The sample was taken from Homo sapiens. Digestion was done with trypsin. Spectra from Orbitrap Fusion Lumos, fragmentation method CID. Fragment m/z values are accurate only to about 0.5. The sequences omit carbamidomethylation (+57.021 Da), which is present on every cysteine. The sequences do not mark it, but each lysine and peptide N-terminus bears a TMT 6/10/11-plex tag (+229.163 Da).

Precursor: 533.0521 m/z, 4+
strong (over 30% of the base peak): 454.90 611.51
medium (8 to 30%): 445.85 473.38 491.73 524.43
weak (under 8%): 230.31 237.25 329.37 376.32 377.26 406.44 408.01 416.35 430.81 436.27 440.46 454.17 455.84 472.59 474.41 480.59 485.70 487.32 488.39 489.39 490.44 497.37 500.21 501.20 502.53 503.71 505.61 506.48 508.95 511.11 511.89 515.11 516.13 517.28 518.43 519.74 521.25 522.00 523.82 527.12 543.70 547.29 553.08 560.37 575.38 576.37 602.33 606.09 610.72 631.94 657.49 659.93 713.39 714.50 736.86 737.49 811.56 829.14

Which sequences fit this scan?
TQSRPGGPPNPPGPSPK
Match confidence: secure, 99%

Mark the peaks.
611.51: b10²⁺, 454.90: y7²⁺, 445.85: y7-H2O²⁺, 473.38: y2, 657.49: y4, 376.32: y1, 829.14: b15²⁺, 659.93: b11²⁺, 811.56: y6, 474.41: y2 isotope, 377.26: y1 isotope